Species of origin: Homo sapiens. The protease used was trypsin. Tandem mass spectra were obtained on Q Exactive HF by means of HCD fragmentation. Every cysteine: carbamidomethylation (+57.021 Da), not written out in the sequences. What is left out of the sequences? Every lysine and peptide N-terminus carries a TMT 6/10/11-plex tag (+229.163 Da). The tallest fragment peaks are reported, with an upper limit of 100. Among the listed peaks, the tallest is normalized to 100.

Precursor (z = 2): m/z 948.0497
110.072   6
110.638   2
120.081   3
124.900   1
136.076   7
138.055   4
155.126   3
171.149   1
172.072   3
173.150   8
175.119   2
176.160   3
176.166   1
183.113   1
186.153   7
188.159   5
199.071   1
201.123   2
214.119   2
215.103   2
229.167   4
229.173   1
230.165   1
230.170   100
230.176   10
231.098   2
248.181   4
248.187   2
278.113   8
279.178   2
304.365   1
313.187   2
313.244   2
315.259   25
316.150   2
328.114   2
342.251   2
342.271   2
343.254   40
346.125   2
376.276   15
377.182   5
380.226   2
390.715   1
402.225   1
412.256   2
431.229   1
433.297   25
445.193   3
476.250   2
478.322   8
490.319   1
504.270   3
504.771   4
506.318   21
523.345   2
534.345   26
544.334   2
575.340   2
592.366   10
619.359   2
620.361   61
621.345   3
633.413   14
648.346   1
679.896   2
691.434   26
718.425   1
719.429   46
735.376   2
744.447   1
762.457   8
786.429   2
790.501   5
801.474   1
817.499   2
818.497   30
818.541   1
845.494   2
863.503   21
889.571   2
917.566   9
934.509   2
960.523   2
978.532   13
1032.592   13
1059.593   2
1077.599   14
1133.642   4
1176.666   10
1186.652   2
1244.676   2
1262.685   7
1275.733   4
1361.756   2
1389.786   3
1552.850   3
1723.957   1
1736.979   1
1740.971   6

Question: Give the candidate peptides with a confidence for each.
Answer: LYNVVVDTEVTGK, 99%

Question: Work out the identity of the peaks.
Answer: y_1 +K = 376.276; y_2 +G = 433.297; y_3 +T = 534.345; y_4 +V = 633.413; y_5 +E = 762.457; y_6 +T = 863.503; y_7 +D = 978.532; y_8 +V = 1077.599; y_9 +V = 1176.666; y_10 +V = 1275.733; y_11 +N = 1389.786; y_12 +Y = 1552.850; b_1 +L = 343.254; b_2 +Y = 506.318; b_3 +N = 620.361; b_4 +V = 719.429; b_5 +V = 818.497; b_6 +V = 917.566; b_7 +D = 1032.592; b_8 +T = 1133.642; b_9 +E = 1262.685; b_10 +V = 1361.756; y_5-18 = 744.447; y_6-18 = 845.494; y_7-18 = 960.523; y_8-18 = 1059.593; b_5-17 = 801.474; b_9-18 = 1244.676; a_1 = 315.259; a_2 = 478.322; a_3 = 592.366; a_4 = 691.434; a_5 = 790.501; a_6 = 889.571; internal VT-18 = 183.113; internal VT = 201.123; internal NV = 214.119; internal VD = 215.103; internal TE = 231.098; internal YN = 278.113; internal NVV = 313.187; internal VDT = 316.150; internal DTE-18 = 328.114; internal DTE = 346.125; internal YNV = 377.182; internal NVVV = 412.256; internal VDTE = 445.193; internal YNVV = 476.250; immonium Y = 136.076; whole tag = 230.170